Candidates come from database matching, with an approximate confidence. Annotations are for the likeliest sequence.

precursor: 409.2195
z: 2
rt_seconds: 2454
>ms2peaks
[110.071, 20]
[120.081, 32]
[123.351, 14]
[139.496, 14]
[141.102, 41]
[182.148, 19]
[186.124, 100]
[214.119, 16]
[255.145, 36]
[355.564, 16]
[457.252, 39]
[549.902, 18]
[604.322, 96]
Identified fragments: 457.252 is y4, 604.322 is y5 +F, 214.119 is b2 +NV, 255.145 is y2-NH3, 186.124 is a2, 120.081 is imm. F
Rank 1: NVFGQPR [90%]
Modified residues: none | Precursor mass error: +0.3 ppm | Intensity explained: 69% | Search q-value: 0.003 | Species: Homo sapiens | Measured neutral mass: 816.424 Da | Order not fixed by the main ion series: N1-V2, G4-R7

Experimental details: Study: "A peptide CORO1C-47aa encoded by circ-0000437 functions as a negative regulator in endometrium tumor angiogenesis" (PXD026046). Species of origin: Homo sapiens. Proteins bound to the tagged peptide were pulled down from two endometrial cancer cell lines with anti-HA antibody and compared with IgG control pull-downs to find interaction partners. Sample details: strain: Ishikawa; material: cells; treatment: anti-HA immunoprecipitation. Digest: trypsin. Recorded with HCD fragmentation (instrument: LTQ Orbitrap Elite).